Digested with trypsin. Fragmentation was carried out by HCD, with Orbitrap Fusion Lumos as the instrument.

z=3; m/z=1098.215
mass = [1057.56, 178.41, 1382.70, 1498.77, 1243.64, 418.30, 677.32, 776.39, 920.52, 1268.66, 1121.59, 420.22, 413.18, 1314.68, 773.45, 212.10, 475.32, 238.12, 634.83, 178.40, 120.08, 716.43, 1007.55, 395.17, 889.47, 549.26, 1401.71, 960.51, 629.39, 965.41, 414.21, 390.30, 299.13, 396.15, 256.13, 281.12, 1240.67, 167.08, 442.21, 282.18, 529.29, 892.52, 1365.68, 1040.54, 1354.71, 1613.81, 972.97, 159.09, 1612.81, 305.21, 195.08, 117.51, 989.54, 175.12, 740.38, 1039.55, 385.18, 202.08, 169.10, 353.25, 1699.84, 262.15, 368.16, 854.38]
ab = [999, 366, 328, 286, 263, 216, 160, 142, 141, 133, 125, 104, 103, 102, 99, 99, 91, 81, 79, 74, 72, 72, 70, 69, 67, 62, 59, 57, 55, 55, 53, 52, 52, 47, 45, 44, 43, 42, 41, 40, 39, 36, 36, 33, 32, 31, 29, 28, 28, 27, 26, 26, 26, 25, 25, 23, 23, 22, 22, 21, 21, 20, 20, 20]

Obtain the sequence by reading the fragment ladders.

The 3+ precursor at m/z 1098.215 corresponds to a neutral mass of 3291.623 Da.

y ions: C-terminus first, starting mass water plus a proton (19.018):
y1 175.12: +156.10 = R
y2 262.15: +87.03 = S
y4 420.22: +158.07 = perhaps A + S, or G + T (order unknown)
y5 549.26: +129.04 = E
y6 677.32: +128.06 = Q
y7 776.39: +99.07 = V
y8 889.47: +113.08 = L/I
y9 960.51: +71.04 = A
y10 1057.56: +97.05 = P
y11 1243.64: +186.08 = W
y12 1314.68: +71.04 = A
y13 1401.71: +87.03 = S
y14 1498.77: +97.06 = P
y15 1612.81: +114.04 = N
y16 1699.84: +87.03 = S
Final y -> MH+: 1592.79 = residues left unassigned

b ladder, starting at 1.007 for a proton, read from the N-terminus:
b1 418.30: +417.29 = L/I with the terminal +304.21
b2 475.32: +57.02 = G
b4 629.39: +154.07 = perhaps G + P (order unknown)
b5 716.43: +87.04 = S
b6 773.45: +57.02 = G
b7 920.52: +147.07 = F
b8 1007.55: +87.03 = S
b9 1121.59: +114.04 = N
b10 1268.66: +147.07 = F
b11 1382.70: +114.04 = N

The complement of y 1699.84 lies 211.10 from b 1382.70: perhaps N + P (order unknown)

Sequence with mass gaps: (+304.21)-LG[154.07]SGFSNFN[211.10]SNPSAWPALVQE[158.07]SR. Mass does not tell L from I, so L stands for either.

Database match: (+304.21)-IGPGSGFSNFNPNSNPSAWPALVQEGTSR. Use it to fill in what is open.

Gap 154.07 -> PG (154.074)
Gap 211.10 -> PN (211.096)
Gap 158.07 -> GT (158.069)
The peptide's calculated mass is 3291.623 Da.

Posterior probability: 99%
Ion assignments:
- immonium F, 120.08
- immonium W, 159.09
- internal-PA, 169.10
- y1, 175.12
- internal-SN, 202.08
- internal-NP, 212.10
- internal-PSA-H2O, 238.12
- internal-PSA, 256.13
- y2, 262.15
- internal-PNS-H2O, 281.12
- internal-PAL, 282.18
- internal-PNS, 299.13
- whole tag, 305.21
- a1, 390.30
- internal-NPNS, 413.18
- b1, 418.30
- y4, 420.22
- internal-PSAW, 442.21
- b2, 475.32
- y10++, 529.29
- y5, 549.26
- b4, 629.39
- y6, 677.32
- b5, 716.43
- b6, 773.45
- y7, 776.39
- y8, 889.47
- a7, 892.52
- b7, 920.52
- y9, 960.51
- b8-H2O, 989.54
- b8, 1007.55
- y10-H2O, 1039.55
- y10-NH3, 1040.54
- y10, 1057.56
- b9, 1121.59
- a10, 1240.67
- y11, 1243.64
- b10, 1268.66
- y12, 1314.68
- a11, 1354.71
- b11-NH3, 1365.68
- b11, 1382.70
- y13, 1401.71
- y14, 1498.77
- y15, 1612.81
- y15 isotope, 1613.81
- y16, 1699.84